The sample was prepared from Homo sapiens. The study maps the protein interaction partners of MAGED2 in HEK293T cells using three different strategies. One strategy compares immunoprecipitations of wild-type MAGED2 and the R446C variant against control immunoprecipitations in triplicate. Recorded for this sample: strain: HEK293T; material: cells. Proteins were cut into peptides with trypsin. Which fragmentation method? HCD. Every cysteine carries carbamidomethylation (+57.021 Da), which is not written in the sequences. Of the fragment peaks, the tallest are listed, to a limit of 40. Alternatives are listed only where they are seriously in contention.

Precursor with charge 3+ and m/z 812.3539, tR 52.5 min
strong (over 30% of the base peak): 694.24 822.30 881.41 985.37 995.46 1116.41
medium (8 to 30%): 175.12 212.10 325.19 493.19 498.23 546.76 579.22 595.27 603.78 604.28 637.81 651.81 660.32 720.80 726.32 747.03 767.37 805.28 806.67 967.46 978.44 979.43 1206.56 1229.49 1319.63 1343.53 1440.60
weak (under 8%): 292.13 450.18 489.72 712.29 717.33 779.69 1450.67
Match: YRTTSSANNPNLMYQDECDR
Estimated confidence: near certain
Not ruled out: none
Modified residues: only the fixed ones | Calculated mass: 2434.0278 Da | Precursor error: +5.0 ppm | Bond coverage: 12 of 19 | Protein: Probable ATP-dependent RNA helicase DDX17 (DDX17, Q92841) | Measured neutral mass: 2434.040 Da | Order taken from the database: Y1-A7, C18-D19
Peak assignments:
ion	m/z
y(1)	175.12
y(3)	450.18
y(4)	579.22
y(5)	694.24
y(6)	822.30
y(7)	985.37
y(7)^2	493.19
y(8)	1116.41
y(9)	1229.49
y(10)	1343.53
y(11)	1440.60
y(11)^2	720.80
b(7)	767.37
b(8)	881.41
b(9)	995.46
b(9)^2	498.23
b(10)^2	546.76
b(11)	1206.56
b(11)^2	603.78
b(12)	1319.63
b(12)^2	660.32
b(13)	1450.67
y(6)-NH3	805.28
y(11)-NH3^2	712.29
b(9)-NH3	978.44
b(9)-NH3^2	489.72
b(11)-NH3^2	595.27
b(12)-NH3^2	651.81
b(13)-NH3^2	717.33
a(9)	967.46
p-NH3^3	806.67
NP internal	212.10
YQ internal	292.13
PNL internal	325.19
b(11)^2 iso1	604.28